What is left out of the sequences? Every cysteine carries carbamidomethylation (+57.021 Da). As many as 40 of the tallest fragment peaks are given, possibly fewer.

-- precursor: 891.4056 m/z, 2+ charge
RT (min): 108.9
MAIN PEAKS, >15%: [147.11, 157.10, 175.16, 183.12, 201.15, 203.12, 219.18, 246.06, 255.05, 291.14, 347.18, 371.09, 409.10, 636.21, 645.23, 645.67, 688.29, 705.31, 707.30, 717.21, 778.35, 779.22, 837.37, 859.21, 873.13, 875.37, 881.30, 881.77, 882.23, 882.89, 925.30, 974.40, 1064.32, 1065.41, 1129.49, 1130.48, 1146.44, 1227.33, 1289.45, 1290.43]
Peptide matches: none found

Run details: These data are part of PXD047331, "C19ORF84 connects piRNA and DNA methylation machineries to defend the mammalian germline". Sample from Mus musculus. Peptides were produced with trypsin as the protease. Instrument used: Orbitrap Fusion Lumos. Fragmentation used: HCD. Fragment tolerance: 0.5 m/z.